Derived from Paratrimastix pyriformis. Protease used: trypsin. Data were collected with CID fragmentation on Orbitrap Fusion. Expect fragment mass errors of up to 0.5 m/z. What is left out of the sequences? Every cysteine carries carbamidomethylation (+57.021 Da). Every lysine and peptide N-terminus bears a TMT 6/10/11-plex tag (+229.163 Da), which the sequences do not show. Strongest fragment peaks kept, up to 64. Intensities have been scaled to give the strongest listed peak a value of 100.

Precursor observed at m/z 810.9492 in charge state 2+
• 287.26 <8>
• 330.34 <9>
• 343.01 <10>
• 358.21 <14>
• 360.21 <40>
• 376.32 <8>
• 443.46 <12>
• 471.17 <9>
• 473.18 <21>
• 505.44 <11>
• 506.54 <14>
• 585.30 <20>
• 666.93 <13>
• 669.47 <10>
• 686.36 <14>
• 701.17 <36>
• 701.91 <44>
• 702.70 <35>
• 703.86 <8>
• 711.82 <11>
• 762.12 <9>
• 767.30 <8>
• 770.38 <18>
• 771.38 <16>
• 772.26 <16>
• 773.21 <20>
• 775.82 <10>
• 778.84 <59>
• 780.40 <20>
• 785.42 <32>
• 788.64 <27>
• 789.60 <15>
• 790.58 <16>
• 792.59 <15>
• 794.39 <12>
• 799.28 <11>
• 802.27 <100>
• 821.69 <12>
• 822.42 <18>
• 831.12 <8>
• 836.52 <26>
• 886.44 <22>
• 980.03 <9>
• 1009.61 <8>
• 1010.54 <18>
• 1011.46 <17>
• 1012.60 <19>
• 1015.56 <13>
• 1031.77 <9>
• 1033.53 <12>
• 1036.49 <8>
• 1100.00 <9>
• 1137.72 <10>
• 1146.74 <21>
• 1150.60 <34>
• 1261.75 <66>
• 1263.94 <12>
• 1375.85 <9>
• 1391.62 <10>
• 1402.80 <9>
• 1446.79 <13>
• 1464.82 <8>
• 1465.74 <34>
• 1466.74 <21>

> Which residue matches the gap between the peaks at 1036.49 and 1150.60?
Spacing 114.11 -> asparagine (N), residue mass 114.04.

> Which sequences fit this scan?
GAINTVTFIDNAR
Confidence: 99%

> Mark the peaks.
287.26 b1
330.34 a2
358.21 b2
360.21 y3
443.46 a3
471.17 b3
585.30 b4
669.47 b5-17
686.36 b5
785.42 b6
802.27 prec-18(2+)
836.52 y7
886.44 b7
1015.56 b8-18
1033.53 b8
1036.49 y9
1146.74 b9
1150.60 y10
1261.75 b10
1375.85 b11
1446.79 b12

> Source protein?
Pre-mRNA-processing factor 17 (PAPYR_11508, A0ABQ8U971), residues 506 to 518.

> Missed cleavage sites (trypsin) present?
No missed sites.

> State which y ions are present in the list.
y3, y7, y9 and y10.